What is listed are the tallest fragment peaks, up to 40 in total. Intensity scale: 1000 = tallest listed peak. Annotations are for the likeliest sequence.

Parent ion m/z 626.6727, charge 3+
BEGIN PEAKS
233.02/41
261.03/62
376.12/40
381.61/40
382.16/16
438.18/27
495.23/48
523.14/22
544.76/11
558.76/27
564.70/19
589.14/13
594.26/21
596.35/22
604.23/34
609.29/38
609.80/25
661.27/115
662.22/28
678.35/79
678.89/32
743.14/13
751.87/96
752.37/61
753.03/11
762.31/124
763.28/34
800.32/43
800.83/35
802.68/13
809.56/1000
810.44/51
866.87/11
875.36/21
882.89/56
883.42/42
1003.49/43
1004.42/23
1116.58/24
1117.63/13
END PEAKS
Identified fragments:
  233.02 a(2)+
  558.76 y(9)++
  609.29 y(10)++
  661.27 b(5)+
  662.22 b(5)+ isotope
  762.31 b(6)+
  763.28 b(6)+ isotope
  809.56 y(13)++ or b(13)++
  1116.58 y(9)+
  1117.63 y(9)+ isotope
Plausible peptides:
* YPTLWTEQVKSRQNK	moderate, 80%

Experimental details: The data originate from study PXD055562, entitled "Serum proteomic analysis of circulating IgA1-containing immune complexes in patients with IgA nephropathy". Species of origin: Homo sapiens. Sample details: material: blood serum; extract: polymeric IgA1 fraction. Proteolysis: trypsin. The mass spectrometer was LTQ Orbitrap Velos. Fragment masses are of low resolution, good to about 0.5 m/z.